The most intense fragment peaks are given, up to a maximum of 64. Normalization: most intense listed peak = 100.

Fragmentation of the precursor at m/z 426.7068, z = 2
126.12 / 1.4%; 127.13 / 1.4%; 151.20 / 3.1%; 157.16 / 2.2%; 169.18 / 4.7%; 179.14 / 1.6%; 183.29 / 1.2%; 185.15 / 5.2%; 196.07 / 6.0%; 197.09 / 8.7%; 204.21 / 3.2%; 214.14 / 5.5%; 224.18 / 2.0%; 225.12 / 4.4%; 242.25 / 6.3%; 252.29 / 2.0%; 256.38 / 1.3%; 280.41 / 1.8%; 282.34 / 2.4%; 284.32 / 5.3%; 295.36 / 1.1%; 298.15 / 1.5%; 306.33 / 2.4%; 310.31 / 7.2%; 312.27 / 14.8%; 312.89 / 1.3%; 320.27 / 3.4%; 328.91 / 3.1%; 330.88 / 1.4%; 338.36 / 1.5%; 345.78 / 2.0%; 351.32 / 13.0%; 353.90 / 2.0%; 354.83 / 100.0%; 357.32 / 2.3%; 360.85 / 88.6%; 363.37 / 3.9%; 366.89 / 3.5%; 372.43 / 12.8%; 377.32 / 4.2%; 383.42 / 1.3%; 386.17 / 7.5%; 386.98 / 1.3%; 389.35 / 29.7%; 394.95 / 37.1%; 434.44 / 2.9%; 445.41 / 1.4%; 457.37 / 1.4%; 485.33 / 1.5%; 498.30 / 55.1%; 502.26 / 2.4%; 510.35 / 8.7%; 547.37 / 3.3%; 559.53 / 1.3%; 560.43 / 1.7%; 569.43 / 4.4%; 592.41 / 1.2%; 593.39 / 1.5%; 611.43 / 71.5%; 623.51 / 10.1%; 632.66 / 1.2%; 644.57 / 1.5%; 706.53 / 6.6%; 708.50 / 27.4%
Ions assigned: 204.21 (y_2); 351.32 (y_3); 498.30 (y_4); 611.43 (y_5); 306.33 (y_5++); 708.50 (y_6); 354.83 (y_6++); 242.25 (b_2); 502.26 (b_4); 706.53 (b_6); 224.18 (b_2-H2O); 214.14 (a_2)
Candidate: [Carbamidomethyl]-SPLFM[Oxidation]GK
Chance of being right: 0.60

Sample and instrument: The sample was sourced from Homo sapiens. The digesting enzyme was trypsin. Which instrument and fragmentation? LTQ Orbitrap and CID. The fragment scans are low resolution (about ±0.5 m/z).